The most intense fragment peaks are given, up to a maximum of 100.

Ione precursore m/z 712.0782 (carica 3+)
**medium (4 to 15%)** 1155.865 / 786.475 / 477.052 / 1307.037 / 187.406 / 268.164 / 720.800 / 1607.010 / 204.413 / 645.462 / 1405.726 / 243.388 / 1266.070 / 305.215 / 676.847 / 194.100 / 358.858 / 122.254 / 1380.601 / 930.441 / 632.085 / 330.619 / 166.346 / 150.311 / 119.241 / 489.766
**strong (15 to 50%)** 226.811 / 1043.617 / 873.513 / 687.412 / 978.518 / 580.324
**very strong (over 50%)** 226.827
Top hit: [+304.2071]-STSMPLGLGLSVASQILR - 90%
Modified residues: a TMTpro tag on the N-terminus
Elemental formula: C87[13C]7H165N23[15N]2O28S
Monoisotopic mass: 2133.2152 Da
Precursor mass error: -1.1 ppm
Bond coverage: 6 of 17
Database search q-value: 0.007
Protein: histidine kinase (Bd3428, Q6MHV6)
Protein positions: 567-584
Taxon: Bdellovibrio bacteriovorus
Measured neutral mass: 2133.213 Da
Fragment matches:
- internal PLG, 268.164
- tag ion, 305.215
- b3, 580.324
- y6, 687.412
- y7, 786.475
- y8, 873.513
- b7, 978.518
- y10, 1043.617

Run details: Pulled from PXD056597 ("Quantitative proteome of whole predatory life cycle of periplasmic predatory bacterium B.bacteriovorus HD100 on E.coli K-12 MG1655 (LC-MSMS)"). The sample comes from Bdellovibrio bacteriovorus HD100. Recorded for this sample: strain: HD100 and K-12 MG1655; material: cell pellet; genotype: wild type; medium: Ca/HEPES buffer. Proteolytic enzyme: trypsin. MS/MS acquired on Orbitrap Fusion Lumos.